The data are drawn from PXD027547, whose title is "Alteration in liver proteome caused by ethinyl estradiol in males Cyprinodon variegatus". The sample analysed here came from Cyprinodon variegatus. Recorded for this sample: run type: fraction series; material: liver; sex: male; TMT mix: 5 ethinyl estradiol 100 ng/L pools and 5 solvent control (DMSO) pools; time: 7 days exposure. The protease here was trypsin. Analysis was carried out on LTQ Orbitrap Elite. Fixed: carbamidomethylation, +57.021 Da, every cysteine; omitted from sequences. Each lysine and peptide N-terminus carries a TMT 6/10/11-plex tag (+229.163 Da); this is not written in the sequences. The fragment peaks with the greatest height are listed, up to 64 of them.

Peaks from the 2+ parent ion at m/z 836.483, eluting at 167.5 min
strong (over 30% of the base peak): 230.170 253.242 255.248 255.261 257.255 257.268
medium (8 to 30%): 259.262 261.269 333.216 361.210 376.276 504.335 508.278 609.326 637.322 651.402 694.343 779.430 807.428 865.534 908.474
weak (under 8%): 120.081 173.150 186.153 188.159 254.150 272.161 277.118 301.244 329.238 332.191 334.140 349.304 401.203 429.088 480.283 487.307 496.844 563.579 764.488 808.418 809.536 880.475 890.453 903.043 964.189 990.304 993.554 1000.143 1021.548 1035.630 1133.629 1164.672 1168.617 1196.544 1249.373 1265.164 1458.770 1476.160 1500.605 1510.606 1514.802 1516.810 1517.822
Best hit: MFEGLTLFQK
Confidence: 99%
Competing matches: none in contention
PTMs: only the fixed ones | Chemical formula: C73[13C]8H128N14[15N]2O19S | Monoisotopic mass: 1670.9471 Da | Matched intensity: 44% | Bonds covered: 9 of 9 | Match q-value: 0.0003 | Protein's organism: Cyprinodon variegatus | Measured neutral mass: 1670.951 Da | Order not shown by the fragments: none
Peak identities:
- 120.081: immonium F
- 230.170: whole tag
- 254.150: internal GLT-H2O
- 272.161: internal GLT
- 333.216: a1
- 334.140: internal FEG
- 361.210: b1
- 376.276: y1
- 401.203: internal EGLT
- 480.283: a2
- 487.307: y2-NH3
- 504.335: y2
- 508.278: b2
- 609.326: a3
- 637.322: b3
- 651.402: y3
- 694.343: b4
- 764.488: y4
- 779.430: a5
- 807.428: b5
- 865.534: y5
- 880.475: a6
- 890.453: b6-H2O
- 908.474: b6
- 1021.548: b7
- 1035.630: y7
- 1164.672: y8
- 1168.617: b8